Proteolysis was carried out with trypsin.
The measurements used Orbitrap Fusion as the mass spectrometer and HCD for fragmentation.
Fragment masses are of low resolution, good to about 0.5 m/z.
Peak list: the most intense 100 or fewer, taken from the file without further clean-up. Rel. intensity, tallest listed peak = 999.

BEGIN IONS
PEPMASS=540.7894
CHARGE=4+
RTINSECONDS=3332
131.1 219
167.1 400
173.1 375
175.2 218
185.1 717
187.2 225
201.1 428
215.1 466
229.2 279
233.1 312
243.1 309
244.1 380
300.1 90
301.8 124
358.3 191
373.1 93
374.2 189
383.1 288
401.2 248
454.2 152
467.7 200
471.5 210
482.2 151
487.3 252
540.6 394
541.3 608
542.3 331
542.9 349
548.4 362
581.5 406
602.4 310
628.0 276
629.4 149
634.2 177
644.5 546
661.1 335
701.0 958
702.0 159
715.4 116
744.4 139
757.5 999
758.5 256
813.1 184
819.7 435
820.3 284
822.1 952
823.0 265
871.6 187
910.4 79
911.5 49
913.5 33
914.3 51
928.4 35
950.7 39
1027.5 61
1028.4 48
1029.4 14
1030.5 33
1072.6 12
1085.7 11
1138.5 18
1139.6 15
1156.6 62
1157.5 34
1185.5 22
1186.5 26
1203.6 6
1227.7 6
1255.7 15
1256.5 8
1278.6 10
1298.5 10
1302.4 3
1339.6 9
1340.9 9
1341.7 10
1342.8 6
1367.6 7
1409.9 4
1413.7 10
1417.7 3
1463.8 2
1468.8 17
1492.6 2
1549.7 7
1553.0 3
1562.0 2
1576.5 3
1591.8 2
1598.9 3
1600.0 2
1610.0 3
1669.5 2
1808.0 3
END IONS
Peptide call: EMGTVELLTREGEIDIAKR - 99%
Mods: none
Molecular formula: C91H158N26O32S
Monoisotopic mass: 2159.1256 Da
Error: +1.3 ppm
Intensity explained: 50%
Backbone bonds with an ion: 13 of 18
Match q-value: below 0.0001
Neutral mass: 2159.128 Da
Order taken from the database: E1-M2, G3-T4, E11-E13, A17-K18
Fragment ions:
131.1 b2++
175.2 y1+
233.1 a2+
243.1 b2-H2O+
244.1 y4++
300.1 b3-H2O+
301.8 y5++
358.3 y6++
374.2 y3+
401.2 b4-H2O+
467.7 y12+++
487.3 y4+
548.4 y14+++
581.5 y15+++
602.4 y5+
629.4 b6-H2O+
634.2 y17+++
644.5 y11++
701.0 y12++
715.4 y6+
757.5 y13++
813.1 y14-H2O++
822.1 y14++
871.6 y15++
950.7 y17++
1030.5 y9+
1186.5 y10+